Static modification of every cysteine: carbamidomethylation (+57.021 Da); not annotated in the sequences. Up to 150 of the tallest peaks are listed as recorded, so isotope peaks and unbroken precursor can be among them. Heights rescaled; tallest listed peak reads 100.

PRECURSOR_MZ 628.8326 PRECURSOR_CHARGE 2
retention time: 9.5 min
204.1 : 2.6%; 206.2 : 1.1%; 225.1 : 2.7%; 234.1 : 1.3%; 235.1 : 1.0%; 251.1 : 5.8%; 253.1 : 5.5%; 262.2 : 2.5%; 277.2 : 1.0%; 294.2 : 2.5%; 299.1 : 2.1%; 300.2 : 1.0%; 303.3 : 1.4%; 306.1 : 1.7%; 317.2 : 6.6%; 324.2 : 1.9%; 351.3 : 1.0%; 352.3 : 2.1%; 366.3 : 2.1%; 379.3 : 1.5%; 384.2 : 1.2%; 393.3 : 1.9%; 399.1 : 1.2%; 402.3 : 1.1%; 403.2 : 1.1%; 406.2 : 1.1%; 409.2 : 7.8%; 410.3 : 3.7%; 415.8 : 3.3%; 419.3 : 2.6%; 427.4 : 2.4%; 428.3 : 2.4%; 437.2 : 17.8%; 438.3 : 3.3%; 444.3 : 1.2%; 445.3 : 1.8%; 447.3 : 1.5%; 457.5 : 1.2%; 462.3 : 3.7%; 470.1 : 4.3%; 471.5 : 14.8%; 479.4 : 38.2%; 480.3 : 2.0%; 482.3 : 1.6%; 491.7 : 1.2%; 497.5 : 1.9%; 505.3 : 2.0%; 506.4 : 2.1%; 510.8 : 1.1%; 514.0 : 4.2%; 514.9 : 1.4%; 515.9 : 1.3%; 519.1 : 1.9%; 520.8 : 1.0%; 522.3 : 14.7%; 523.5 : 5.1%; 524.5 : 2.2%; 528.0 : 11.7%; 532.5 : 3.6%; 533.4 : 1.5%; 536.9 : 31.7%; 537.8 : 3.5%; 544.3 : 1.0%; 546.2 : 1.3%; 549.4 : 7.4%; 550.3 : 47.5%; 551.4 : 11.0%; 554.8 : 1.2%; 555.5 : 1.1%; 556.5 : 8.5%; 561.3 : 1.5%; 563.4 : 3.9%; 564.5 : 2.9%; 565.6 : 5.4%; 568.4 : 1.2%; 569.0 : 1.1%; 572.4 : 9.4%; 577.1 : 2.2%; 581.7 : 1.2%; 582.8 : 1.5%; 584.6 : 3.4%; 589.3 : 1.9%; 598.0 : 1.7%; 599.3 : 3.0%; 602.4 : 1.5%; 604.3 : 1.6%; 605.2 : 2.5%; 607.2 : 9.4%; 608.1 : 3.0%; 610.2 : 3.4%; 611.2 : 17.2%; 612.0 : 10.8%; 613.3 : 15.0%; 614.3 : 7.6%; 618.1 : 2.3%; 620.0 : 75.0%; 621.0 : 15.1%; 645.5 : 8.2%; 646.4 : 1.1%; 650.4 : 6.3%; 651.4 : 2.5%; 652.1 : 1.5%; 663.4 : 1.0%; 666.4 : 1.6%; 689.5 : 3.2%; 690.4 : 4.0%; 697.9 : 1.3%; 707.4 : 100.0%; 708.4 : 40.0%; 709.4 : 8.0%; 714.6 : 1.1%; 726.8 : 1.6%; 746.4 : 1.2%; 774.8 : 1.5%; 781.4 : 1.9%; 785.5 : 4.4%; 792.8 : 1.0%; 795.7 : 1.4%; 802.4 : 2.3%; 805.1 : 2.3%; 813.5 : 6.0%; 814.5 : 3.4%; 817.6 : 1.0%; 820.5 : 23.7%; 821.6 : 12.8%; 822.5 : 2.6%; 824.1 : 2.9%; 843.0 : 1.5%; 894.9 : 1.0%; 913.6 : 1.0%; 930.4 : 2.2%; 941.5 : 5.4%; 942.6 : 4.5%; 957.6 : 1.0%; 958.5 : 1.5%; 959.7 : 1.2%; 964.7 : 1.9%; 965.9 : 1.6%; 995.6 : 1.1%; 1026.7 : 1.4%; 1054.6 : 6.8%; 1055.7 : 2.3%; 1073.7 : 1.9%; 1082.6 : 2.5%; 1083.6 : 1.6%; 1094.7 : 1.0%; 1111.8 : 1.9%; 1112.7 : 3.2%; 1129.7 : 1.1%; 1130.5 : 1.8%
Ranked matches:
#1 LADHLGTSTVSR, almost certain
Monoisotopic mass: 1255.6521 Da
Error: -1.1 ppm
Bond coverage: 10 of 11
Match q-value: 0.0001
Source protein: 3-hydroxyacyl-CoA dehydrogenase C-terminal domain-containing protein (Tb10.70.3190, Q38BJ2)
Location: 996-1007
Order taken from the database: T9-V10
Fragment ions: y2 at 262.2; a4 at 409.2; b4-H2O at 419.3; b4 at 437.2; b4 isotope at 438.3; y4 at 462.3; y9 2+ at 479.4; a5 at 522.3; y10-H2O 2+ at 528.0; y10 2+ at 536.9; y5 at 549.4; b5 at 550.3; b5 isotope at 551.4; y11 2+ at 572.4; prec-H2O 2+ at 620.0; y6 at 650.4; y6 isotope at 651.4; y7-H2O at 689.5; y7 at 707.4; y8-H2O at 802.4; y8 at 820.5; y8 isotope at 821.6; b11 at 1082.6; b11 isotope at 1083.6

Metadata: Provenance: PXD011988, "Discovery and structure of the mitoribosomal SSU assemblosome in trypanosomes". Sample: Trypanosoma brucei brucei TREU927. Digestion was done with trypsin. Tandem mass spectra were obtained on LTQ Orbitrap Elite. Fragment tolerance: 0.5 m/z.